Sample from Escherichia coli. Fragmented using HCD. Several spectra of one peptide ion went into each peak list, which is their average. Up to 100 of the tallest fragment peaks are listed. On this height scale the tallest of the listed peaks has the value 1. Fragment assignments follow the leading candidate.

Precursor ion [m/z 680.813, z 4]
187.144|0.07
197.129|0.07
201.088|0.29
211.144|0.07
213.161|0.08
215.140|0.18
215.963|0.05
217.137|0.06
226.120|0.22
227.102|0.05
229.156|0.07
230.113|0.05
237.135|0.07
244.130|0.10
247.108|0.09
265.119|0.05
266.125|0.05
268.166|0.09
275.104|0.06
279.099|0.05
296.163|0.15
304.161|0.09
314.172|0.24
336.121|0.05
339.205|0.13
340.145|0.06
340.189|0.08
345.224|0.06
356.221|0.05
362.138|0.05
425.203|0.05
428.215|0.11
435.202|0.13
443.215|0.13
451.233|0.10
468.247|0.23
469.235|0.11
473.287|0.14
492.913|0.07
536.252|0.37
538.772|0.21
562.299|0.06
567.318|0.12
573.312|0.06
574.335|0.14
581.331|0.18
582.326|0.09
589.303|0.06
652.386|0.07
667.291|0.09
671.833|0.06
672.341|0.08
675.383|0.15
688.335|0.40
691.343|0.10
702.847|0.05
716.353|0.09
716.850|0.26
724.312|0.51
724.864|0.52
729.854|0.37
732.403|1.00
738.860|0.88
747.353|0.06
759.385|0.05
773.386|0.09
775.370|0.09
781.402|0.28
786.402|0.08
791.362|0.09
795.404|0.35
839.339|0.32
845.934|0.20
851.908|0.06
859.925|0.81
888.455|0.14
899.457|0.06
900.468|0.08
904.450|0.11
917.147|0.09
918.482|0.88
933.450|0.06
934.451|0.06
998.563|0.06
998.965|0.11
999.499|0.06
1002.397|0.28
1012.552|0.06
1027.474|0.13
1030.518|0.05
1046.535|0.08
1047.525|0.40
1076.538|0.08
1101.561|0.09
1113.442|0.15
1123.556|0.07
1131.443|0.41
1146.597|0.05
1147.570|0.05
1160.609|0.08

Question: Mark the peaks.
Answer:
- 304.16: y2 +ER
- 435.20: y3 +M
- 536.25: y4 +T
- 667.29: y5 +M
- 724.31: y6 +G
- 839.34: y7 +D
- 1002.40: y8 +Y
- 1131.44: y9 +E
- 562.30: b4
- 691.34: b5 +E
- 688.34: b11++
- 738.86: b12++ +T
- 492.91: b12+++
- 795.40: b13++ +I
- 859.93: b14++ +E
- 998.97: b16++ +YD
- 1027.47: b17++ +G
- 1113.44: y9-H2O
- 773.39: b6-NH3
- 451.23: b7-H2O++
- 729.85: b12-H2O++
- 786.40: b13-H2O++
- 336.12: int. YDG
- 362.14: int. TME

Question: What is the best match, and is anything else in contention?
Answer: RELYEVEREGNTIEYDGMTMER
Est. probability: 99%
Competing matches: n/a

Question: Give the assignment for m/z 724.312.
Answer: The ion observed at m/z 724.312 is y6. It represents the last 6 residues (GMTMER), charge 1+.

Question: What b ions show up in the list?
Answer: b4, b5, b11, b12, b13, b14, b16 and b17.